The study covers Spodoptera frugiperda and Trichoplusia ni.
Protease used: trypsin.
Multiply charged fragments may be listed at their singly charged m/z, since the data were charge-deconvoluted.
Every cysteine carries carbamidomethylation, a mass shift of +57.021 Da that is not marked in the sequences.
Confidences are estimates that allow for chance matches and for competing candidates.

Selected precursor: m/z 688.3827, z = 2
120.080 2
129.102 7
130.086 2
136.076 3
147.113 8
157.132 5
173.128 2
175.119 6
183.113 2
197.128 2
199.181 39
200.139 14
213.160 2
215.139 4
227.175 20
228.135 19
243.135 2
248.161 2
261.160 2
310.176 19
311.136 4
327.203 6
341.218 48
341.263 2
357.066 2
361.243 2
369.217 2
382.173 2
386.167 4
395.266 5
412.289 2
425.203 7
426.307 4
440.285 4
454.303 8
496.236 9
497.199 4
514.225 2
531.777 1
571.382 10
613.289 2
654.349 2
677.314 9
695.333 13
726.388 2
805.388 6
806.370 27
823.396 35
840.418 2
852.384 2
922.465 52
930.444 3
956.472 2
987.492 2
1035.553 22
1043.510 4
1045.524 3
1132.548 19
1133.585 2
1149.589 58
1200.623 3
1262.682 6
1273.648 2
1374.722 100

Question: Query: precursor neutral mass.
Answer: 1374.751 Da, where the mass equals 2 times (m/z − 1.00728).

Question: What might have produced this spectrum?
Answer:
1. ILNLVQQAAN[Deamidated]YK - 0.99

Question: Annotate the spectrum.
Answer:
y1 147.113
y2 310.176
y3 425.203
y4 496.236
y6 695.333
y7 823.396
y8 922.465
y9 1035.553
y10 1149.589
y11 1262.682
b2 227.175
b3 341.218
b4 454.303
y1-H2O 129.102
y1-NH3 130.086
y7-NH3 806.370
a2 199.181
a4 426.307
internal-LN-CO 200.139
internal-LV 213.160
internal-LN 228.135
internal-NLV 327.203
internal-QAAN[Deamidated] 386.167
internal-LNLV 440.285
imm(Y) 136.076